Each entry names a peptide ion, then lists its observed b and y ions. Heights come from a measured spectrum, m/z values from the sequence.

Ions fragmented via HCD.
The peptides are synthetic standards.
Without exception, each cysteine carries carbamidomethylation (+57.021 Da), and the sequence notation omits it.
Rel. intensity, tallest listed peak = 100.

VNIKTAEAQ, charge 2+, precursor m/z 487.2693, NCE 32
147.076 100 y1+
214.119 56 b2+
218.114 31 y2+
327.203 7 b3+
347.156 2 y3+
378.716 2 b7++
418.193 2 y4+
519.241 4 y5+
556.345 5 b5+
627.382 7 b6+
647.336 28 y6+
756.425 20 b7+
760.420 27 y7+
827.462 12 b8+
874.463 17 y8+

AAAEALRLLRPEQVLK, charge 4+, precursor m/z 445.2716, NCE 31
143.081 22 b2+
147.113 24 y1+
214.119 1 b3+
260.197 8 y2+
479.308 8 y12+++
522.323 13 y13+++
546.002 100 y14+++
548.348 2 y9++
569.681 62 y15+++
713.419 2 y6+
718.459 2 y12++
782.980 2 y13++

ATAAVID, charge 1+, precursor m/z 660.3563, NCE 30
173.092 3 b2+
244.129 9 b3+
247.129 9 y2+
315.166 85 b4+
346.197 7 y3+
414.235 100 b5+
417.234 3 y4+
488.271 2 y5+
527.319 21 b6+

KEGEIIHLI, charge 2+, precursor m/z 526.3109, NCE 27
132.102 7 y1+
245.186 20 y2+
382.245 17 y3+
404.222 100 b7++
460.764 46 b8++
608.413 4 y5+
670.377 26 b6+
794.477 27 y7+
807.436 38 b7+
923.520 20 y8+

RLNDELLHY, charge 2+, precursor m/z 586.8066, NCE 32
182.081 2 y1+
319.140 59 y2+
432.224 5 y3+
496.270 19 b8++
499.262 19 b4+
545.308 1 y4+
628.305 25 b5+
674.351 2 y5+
741.389 37 b6+
854.473 100 b7+
991.532 2 b8+

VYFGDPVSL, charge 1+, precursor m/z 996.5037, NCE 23
263.139 7 b2+
415.255 100 y4+
530.282 8 y5+
582.256 33 b5+
587.304 15 y6+
679.309 9 b6+
734.372 39 y7+
778.377 73 b7+
865.409 37 b8+
897.435 6 y8+

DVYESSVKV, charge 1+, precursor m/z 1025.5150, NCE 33
215.103 46 b2+
246.181 84 y2+
345.250 16 y3+
378.166 92 b3+
432.282 21 y4+
507.209 100 b4+
519.314 39 y5+
594.241 24 b5+
648.356 13 y6+
681.273 12 b6+
780.341 4 b7+
811.420 19 y7+
910.488 6 y8+

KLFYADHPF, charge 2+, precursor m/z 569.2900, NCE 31
242.186 12 b2+
263.139 100 y2+
389.255 6 b3+
400.198 12 y3+
438.224 5 b7++
486.751 2 b8++
515.225 4 y4+
552.318 2 b4+
586.262 13 y5+
623.355 3 b5+
738.382 13 b6+
749.325 28 y6+
875.441 35 b7+
896.394 59 y7+
1009.478 25 y8+

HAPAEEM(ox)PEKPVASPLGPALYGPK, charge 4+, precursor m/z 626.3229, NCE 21
209.103 8 b2+
301.187 4 y3+
318.143 1 b6++
373.216 57 y7++
377.193 3 b4+
391.661 20 b7++
401.727 43 y8++
464.250 5 y4+
468.559 1 b13+++
497.570 10 b14+++
506.236 7 b5+
506.795 64 y10++
529.921 16 b15+++
550.311 11 y11++
567.615 8 b16+++
574.326 3 y17+++
577.334 4 y5+
586.622 15 b17+++
617.282 1 b11++
618.973 1 b18+++
623.338 3 y18+++
635.278 10 b6+
642.652 1 b19+++
648.372 6 y6+
666.816 5 b12++
680.347 2 b20+++
702.335 16 b13++
745.424 72 y7+
745.851 100 b14++
765.396 3 y22+++
782.314 21 b7+
802.446 78 y8+
850.919 23 b16++
860.985 12 y17++
879.430 21 b17++
915.530 12 y9+
963.475 1 b19++
1008.409 4 b9+
1012.583 8 y10+